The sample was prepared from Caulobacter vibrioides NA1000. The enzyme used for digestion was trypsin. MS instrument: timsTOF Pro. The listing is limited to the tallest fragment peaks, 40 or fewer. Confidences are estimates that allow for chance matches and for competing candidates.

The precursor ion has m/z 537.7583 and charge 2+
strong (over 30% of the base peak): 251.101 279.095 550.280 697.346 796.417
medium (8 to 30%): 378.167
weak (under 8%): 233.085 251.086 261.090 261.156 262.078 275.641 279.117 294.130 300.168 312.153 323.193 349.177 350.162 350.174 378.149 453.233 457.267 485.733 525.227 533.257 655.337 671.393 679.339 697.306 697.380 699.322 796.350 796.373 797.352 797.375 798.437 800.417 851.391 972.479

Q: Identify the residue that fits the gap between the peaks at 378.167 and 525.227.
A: Observed 147.060, residue mass 147.068, matched to phenylalanine (F).

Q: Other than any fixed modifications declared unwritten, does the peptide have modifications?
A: No reportable modification.

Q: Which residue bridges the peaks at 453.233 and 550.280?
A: The gap amounts to 97.047; the matching residue is proline (P) at residue mass 97.053.

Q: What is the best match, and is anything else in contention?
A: DYVFPMFR [almost certain, 99%]

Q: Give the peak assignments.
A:
m/z 251.101: a2
m/z 261.090: b2-H2O
m/z 275.641: y4^2
m/z 279.095: b2
m/z 279.117: internal MF
m/z 349.177: y5^2
m/z 350.174: a3
m/z 378.167: b3
m/z 453.233: y3
m/z 525.227: b4
m/z 533.257: y4-NH3
m/z 550.280: y4
m/z 697.346: y5
m/z 796.417: y6

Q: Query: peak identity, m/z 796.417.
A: At m/z 796.417: y6, corresponding to the last 6 residues (VFPMFR), charge 1+.

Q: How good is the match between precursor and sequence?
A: The mass error is +1.5 ppm, as the calculated m/z is 537.7575.

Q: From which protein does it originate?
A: Argininosuccinate synthase (argG, B8GXL9), residues 76 to 83.